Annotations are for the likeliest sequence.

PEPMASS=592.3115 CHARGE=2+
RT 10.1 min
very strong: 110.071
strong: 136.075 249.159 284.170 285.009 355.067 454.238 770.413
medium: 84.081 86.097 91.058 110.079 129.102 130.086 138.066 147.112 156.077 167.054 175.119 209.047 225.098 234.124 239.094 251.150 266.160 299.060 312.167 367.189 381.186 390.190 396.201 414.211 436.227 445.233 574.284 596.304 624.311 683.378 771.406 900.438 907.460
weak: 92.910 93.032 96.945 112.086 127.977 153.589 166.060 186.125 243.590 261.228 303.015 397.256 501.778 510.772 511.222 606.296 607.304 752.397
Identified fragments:
- y1, 147.112
- y2, 284.170
- y3, 397.256
- y6, 683.378
- y7, 770.413
- y8, 907.460
- y8^2+, 454.238
- b3, 414.211
- y1-H2O, 129.102
- y1-NH3, 130.086
- y2-H2O, 266.160
- y7-H2O, 752.397
- y8-H2O^2+, 445.233
- y9-H2O^2+, 501.778
- b3-H2O, 396.201
- a2, 249.159
- internal-HS, 225.098
- internal-LH, 251.150
- internal-GQLH, 436.227
- immonium K-NH3, 84.081
- immonium L/I, 86.097
- immonium H, 110.071
- immonium Y, 136.075
Candidate peptides:
  YLHSTGQLHK - 0.99
Elemental formula: C53H82N16O15 | Calculated mass: 1182.6146 Da | Source protein: Glucose-6-phosphate isomerase (NITMOv2_0275, A0A0K2G769) | Position in protein: 464-473 | Taxon: Nitrospira moscoviensis

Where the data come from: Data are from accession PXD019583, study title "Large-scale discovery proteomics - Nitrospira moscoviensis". The sample analysed here came from Nitrospira moscoviensis. Experimental condition: run type: fraction series; strain: M-1; genome: NZ_CP011801.1; material: cells; medium: NOB mineral salts medium with nitrite; setting: membrane bioreactor, steady state; extract: soluble protein fraction, high pH reversed-phase fractionated; fraction: high pH fraction 3. Peptides were produced with trypsin as the protease. The mass spectrometer was Q Exactive.